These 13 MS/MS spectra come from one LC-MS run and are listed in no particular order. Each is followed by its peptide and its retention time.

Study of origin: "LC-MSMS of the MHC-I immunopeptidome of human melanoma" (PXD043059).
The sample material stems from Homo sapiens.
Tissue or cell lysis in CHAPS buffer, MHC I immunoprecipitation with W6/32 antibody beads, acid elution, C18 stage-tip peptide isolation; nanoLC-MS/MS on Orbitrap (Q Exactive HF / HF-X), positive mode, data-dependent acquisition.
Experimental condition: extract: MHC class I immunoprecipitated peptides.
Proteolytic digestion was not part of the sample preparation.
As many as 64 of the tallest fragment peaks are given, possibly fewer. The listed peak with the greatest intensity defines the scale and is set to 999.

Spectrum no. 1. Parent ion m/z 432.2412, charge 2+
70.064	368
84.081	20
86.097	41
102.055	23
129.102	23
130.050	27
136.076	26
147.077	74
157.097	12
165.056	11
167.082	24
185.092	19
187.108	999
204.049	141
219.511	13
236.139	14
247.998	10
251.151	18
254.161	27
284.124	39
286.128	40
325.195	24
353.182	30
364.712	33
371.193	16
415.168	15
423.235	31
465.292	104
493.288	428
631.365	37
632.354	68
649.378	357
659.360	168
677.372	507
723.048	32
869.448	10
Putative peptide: RPAPAPSPA
Conf.: 99%
Matched peaks:
ion	m/z
y2	187.108
b7	677.372
b5	493.288
immonium P	70.064
a7	649.378
b7-H2O	659.360
a5	465.292
prec-H2O 2+	423.235
y4-H2O	353.182
b2	254.161
b3	325.195
internal-PS-H2O	167.082
internal-PS	185.092
y4	371.193
internal-PS-CO	157.097
RT: 29.1 min

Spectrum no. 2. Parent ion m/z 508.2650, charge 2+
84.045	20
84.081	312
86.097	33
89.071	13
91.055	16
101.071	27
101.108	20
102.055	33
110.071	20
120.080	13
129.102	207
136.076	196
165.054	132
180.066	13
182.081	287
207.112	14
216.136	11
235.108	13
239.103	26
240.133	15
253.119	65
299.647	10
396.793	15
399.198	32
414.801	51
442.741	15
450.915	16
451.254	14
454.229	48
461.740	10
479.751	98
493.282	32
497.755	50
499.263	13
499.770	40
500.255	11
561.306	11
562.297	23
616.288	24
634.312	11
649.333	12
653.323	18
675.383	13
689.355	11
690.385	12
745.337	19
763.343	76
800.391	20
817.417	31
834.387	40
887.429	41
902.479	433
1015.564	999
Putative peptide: KSFAQKSGY
Conf.: 99%
Matched peaks:
ion	m/z
immonium K-NH3	84.081
y1	182.081
immonium Y	136.076
y4	454.229
y8	887.429
b8-NH3	817.417
immonium Q	101.071
y2	239.103
b5	562.297
a1	101.108
immonium Q-NH3	84.045
y7	800.391
y6	653.323
immonium F	120.080
prec-H2O 2+	499.263
b6	690.385
b2	216.136
RT: 26.0 min

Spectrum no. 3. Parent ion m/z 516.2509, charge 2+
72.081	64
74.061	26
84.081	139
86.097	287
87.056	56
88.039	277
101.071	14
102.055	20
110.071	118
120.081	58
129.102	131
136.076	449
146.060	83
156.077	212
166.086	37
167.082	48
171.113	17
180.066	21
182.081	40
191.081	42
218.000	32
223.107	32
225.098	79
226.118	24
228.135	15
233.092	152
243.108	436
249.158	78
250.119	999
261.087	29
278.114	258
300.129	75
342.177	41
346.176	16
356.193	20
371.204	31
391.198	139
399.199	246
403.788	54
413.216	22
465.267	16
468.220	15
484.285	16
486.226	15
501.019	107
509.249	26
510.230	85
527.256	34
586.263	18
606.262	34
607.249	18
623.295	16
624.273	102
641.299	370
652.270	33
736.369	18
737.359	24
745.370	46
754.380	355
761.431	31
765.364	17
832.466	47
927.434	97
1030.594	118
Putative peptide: NYINQGVSH
Conf.: 99%
Matched peaks:
ion	m/z
a2	250.119
immonium Y	136.076
y2	243.108
y6	641.299
y7	754.380
immonium L/I	86.097
b2	278.114
y4	399.199
y1	156.077
b3	391.198
immonium H	110.071
y6-NH3	624.273
y5-NH3	510.230
y2-H2O	225.098
internal-NQG	300.129
immonium V	72.081
a1	87.056
y3	342.177
y5	527.256
b2-NH3	261.087
y5-H2O	509.249
y7-NH3	737.359
internal-INQG	413.216
internal-INQ	356.193
y7-H2O	736.369
y6-H2O	623.295
internal-IN	228.135
immonium Q	101.071
RT: 39.0 min

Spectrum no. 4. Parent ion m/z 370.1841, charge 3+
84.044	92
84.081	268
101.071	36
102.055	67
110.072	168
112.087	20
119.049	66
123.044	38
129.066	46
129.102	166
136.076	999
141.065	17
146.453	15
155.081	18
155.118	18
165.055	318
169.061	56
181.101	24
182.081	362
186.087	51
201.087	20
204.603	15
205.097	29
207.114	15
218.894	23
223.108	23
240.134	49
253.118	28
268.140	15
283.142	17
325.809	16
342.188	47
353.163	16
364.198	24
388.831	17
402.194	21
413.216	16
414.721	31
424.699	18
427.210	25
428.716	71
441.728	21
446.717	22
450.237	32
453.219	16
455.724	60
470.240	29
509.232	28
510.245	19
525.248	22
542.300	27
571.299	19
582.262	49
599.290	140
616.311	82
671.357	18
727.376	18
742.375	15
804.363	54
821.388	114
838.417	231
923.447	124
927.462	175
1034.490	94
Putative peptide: GQRQEKEAY
Conf.: 99%
Matched peaks:
ion	m/z
immonium Y	136.076
y1	182.081
immonium K-NH3	84.081
b7-H2O	838.417
b8	927.462
b5	599.290
y7	923.447
y8-NH3	1034.490
immonium E-H2O	84.044
b7 2+	428.716
immonium E	102.055
b8-NH3 2+	455.724
b2-NH3	169.061
b2	186.087
b5-NH3	582.262
b3	342.188
immonium Q	101.071
b4	470.240
y2	253.118
internal-RQEK	542.300
b6 2+	364.198
internal-EA	201.087
immonium R-NH3	112.087
b6	727.376
b4-NH3	453.219
RT: 17.1 min

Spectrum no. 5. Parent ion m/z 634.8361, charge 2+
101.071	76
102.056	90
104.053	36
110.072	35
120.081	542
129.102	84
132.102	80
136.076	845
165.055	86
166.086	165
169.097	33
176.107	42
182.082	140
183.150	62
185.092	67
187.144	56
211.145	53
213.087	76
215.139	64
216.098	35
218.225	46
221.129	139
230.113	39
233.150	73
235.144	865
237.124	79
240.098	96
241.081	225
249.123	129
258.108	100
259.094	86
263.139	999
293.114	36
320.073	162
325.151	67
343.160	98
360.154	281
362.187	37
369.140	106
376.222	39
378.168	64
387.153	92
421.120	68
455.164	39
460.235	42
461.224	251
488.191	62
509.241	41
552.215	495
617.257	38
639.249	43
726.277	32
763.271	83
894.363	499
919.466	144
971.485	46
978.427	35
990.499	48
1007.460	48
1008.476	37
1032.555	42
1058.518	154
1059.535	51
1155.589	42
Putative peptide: LPSQSRYSIAF
Conf.: 99%
Matched peaks:
ion	m/z
immonium Y	136.076
immonium F	120.081
y1	166.086
y9	1058.518
b8	919.466
y2	237.124
immonium Q	101.071
a2	183.150
b2	211.145
y8	971.485
y10	1155.589
b8 2+	460.235
b9	1032.555
RT: 76.8 min

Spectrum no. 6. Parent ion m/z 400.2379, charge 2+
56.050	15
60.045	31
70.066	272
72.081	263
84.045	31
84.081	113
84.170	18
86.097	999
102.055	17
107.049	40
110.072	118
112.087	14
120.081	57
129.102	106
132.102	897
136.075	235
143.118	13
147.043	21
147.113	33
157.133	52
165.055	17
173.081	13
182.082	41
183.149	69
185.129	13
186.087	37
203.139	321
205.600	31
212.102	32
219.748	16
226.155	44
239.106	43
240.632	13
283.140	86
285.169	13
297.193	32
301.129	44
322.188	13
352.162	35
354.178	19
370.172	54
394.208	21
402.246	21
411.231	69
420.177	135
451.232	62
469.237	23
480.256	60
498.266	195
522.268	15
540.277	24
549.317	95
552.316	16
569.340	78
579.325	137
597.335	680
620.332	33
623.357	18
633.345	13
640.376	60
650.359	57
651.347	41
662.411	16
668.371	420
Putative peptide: KPNASVAL
Conf.: 99%
Matched peaks:
ion	m/z
immonium L/I	86.097
y1	132.102
b6	597.335
b7	668.371
y2	203.139
immonium P	70.066
immonium V	72.081
b5	498.266
b6-H2O	579.325
immonium K-NH3	84.081
internal-PNA	283.140
a6	569.340
b4	411.231
b5-H2O	480.256
a7	640.376
b7-H2O	650.359
internal-PNAS	370.172
b2	226.155
b7-NH3	651.347
internal-NA	186.087
internal-PN	212.102
immonium S	60.045
internal-PNASVA	540.277
internal-PNASV	469.237
b4-NH3	394.208
y2-H2O	185.129
b3-H2O	322.188
b5-H2O 2+	240.632
RT: 46.0 min

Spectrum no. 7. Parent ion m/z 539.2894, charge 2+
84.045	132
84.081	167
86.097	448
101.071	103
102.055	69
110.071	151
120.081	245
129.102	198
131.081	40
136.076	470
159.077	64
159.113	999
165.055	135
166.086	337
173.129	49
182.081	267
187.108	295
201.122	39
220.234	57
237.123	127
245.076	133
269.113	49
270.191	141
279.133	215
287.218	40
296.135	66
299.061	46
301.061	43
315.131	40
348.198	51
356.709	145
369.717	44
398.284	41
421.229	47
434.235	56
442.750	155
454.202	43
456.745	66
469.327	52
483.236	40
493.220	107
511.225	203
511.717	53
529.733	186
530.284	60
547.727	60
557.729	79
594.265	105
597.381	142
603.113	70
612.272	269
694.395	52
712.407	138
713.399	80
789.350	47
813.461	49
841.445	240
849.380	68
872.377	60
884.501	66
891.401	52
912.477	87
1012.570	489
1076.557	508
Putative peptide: RIKAQDEAF
Conf.: 99%
Matched peaks:
ion	m/z
immonium L/I	86.097
y1	166.086
immonium F	120.081
b7	841.445
immonium K-NH3	84.081
b6 2+	356.709
b5	597.381
b2	270.191
b6	712.407
immonium E-H2O	84.045
y2	237.123
immonium Q	101.071
b8	912.477
immonium E	102.055
b8 2+	456.745
prec-H2O 2+	530.284
b6-H2O	694.395
b4	469.327
b6-NH3 2+	348.198
b7 2+	421.229
b3	398.284
internal-AQD	315.131
RT: 38.2 min

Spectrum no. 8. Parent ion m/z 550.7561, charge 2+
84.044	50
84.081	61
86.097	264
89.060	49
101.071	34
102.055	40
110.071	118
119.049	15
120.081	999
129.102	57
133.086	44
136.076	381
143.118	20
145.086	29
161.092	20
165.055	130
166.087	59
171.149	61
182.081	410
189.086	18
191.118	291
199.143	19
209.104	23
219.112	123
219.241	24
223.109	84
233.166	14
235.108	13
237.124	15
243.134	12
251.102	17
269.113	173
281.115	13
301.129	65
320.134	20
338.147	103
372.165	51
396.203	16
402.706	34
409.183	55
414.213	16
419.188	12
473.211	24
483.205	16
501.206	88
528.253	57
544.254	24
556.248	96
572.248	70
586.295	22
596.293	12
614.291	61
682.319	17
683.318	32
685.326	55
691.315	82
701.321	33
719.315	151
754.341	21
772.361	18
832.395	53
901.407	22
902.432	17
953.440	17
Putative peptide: FAEAHYLSY
Conf.: 99%
Matched peaks:
ion	m/z
immonium F	120.081
y1	182.081
immonium Y	136.076
a2	191.118
immonium L/I	86.097
y2	269.113
b6	719.315
b2	219.112
immonium H	110.071
internal-EAH	338.147
b5	556.248
internal-EAHY	501.206
a6	691.315
internal-HY	301.129
a5	528.253
internal-AEAH	409.183
b7	832.395
internal-AHY	372.165
immonium E-H2O	84.044
immonium E	102.055
internal-AH	209.104
b8-H2O	901.407
internal-EAH-H2O	320.134
y8	953.440
y5	682.319
y2-H2O	251.102
internal-HYL	414.213
b4	419.188
RT: 67.6 min

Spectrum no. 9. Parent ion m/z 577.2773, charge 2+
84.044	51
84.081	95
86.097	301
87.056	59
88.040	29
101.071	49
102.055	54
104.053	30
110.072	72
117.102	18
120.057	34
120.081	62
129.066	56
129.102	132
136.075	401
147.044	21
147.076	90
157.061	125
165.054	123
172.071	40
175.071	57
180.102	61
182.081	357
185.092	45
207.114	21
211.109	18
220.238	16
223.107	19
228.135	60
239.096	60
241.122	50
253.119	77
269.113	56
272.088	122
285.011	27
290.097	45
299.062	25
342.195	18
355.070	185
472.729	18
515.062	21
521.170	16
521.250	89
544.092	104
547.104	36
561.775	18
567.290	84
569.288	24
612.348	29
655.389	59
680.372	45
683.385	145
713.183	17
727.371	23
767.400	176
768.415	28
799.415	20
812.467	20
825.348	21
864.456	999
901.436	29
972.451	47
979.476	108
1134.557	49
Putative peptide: SSDPSLRSAAY
Conf.: 99%
Matched peaks:
ion	m/z
y8	864.456
immonium Y	136.075
y1	182.081
immonium L/I	86.097
y7	767.400
b2-H2O	157.061
b3-H2O	272.088
y9	979.476
a2	147.076
y5	567.290
y2	253.119
b2	175.071
y6	680.372
b3	290.097
internal-PS	185.092
b9	901.436
internal-PSLRSA	612.348
immonium D	88.040
RT: 46.6 min

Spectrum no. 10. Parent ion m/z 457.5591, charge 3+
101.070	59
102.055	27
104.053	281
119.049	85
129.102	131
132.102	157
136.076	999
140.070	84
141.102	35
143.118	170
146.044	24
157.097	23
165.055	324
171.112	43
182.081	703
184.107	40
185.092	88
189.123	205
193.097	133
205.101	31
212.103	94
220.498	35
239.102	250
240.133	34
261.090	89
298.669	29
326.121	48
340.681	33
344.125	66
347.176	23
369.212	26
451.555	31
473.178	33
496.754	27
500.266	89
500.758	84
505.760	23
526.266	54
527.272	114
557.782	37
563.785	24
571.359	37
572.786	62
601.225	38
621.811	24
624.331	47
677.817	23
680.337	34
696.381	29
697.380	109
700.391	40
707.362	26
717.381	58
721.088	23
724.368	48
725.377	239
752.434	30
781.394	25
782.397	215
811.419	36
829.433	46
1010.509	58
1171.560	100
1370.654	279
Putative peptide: QTMEEKKGISGY
Conf.: 99%
Matched peaks:
ion	m/z
immonium Y	136.076
y1	182.081
immonium M	104.053
prec	1370.654
y2	239.102
internal-GI-CO	143.118
b11-H2O	1171.560
b2-H2O	212.103
internal-ME	261.090
b3-NH3	344.125
a1	101.070
y9	1010.509
y6	624.331
internal-GI	171.112
b5-H2O	601.225
b10-H2O 2+	557.782
b4-NH3	473.178
prec-H2O 3+	451.555
y7	752.434
y9-H2O 2+	496.754
immonium E	102.055
y11 2+	621.811
y9 2+	505.760
RT: 37.2 min

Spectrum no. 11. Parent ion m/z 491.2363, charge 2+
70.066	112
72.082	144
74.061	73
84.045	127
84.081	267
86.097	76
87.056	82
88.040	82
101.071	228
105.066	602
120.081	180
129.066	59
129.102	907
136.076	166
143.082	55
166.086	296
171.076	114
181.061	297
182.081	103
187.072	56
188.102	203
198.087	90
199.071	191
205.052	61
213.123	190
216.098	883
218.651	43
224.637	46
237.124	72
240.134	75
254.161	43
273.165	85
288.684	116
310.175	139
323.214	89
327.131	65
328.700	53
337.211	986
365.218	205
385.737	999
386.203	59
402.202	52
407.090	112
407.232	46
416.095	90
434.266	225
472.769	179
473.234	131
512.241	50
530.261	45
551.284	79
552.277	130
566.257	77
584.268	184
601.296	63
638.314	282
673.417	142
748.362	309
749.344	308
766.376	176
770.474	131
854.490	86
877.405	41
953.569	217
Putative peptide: SQQSGEKAF
Conf.: 99%
Matched peaks:
ion	m/z
b2	216.098
y7-H2O	748.362
y7-NH3	749.344
y1	166.086
y6	638.314
immonium K-NH3	84.081
immonium Q	101.071
y3	365.218
a2	188.102
b2-NH3	199.071
immonium F	120.081
y7	766.376
immonium E-H2O	84.045
b2-H2O	198.087
y5	551.284
y2	237.124
b3-NH3	327.131
internal-GEKA	386.203
internal-SGEK	402.202
y8-NH3	877.405
Probable second peptide in the scan: KPRPPPPPP (2+), giving y2 213.123, y3 310.175, y4 407.232, b6 673.417, y8 854.490
RT: 29.0 min

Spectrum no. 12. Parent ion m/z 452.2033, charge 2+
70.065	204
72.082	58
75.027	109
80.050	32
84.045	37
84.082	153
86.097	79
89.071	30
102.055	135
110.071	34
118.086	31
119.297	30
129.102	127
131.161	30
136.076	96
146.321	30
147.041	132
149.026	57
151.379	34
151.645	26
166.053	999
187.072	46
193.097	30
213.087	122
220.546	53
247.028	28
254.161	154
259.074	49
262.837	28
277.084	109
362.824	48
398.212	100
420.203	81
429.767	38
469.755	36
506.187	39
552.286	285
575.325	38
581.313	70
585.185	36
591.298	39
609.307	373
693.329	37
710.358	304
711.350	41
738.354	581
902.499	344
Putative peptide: RPSGPGGEM(ox)
Conf.: 99%
Matched peaks:
ion	m/z
y1	166.053
b8	738.354
b7	609.307
a8	710.358
b6	552.286
immonium P	70.065
b2	254.161
immonium E	102.055
y2-H2O	277.084
b4	398.212
prec-CH4SO 2+	420.203
a7	581.313
internal-GE	187.072
y5	506.187
b7-H2O	591.298
immonium E-H2O	84.045
RT: 18.3 min

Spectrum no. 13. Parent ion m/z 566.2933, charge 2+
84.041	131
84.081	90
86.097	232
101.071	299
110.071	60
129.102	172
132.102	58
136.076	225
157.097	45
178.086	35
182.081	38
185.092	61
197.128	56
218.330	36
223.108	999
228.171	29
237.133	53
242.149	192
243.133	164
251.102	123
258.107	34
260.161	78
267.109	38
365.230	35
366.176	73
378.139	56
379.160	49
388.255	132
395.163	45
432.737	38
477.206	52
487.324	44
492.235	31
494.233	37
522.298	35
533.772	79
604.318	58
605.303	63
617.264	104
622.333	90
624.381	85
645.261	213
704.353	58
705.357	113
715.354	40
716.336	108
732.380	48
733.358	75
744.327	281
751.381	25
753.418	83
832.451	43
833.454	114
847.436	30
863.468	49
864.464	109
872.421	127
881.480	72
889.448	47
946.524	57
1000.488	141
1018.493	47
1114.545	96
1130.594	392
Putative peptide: SYQEHVKQL
Conf.: 99%
Matched peaks:
ion	m/z
a2	223.108
immonium Q	101.071
b6	744.327
immonium L/I	86.097
immonium Y	136.076
b5	645.261
y2-H2O	242.149
y2-NH3	243.133
b8	1000.488
y3	388.255
b7	872.421
b2	251.102
y7-NH3	864.464
a6	716.336
a5	617.264
immonium K-NH3	84.081
y5	624.381
y6	753.418
y2	260.161
internal-EHV	366.176
y7	881.480
immonium H	110.071
y1	132.102
internal-HV	237.133
y7-H2O	863.468
b3	379.160
internal-QEH	395.163
y4	487.324
y7-NH3 2+	432.737
internal-EH	267.109
internal-QEHV	494.233
internal-HVK	365.230
internal-QE	258.107
b8-NH3 2+	492.235
internal-VK	228.171
RT: 37.6 min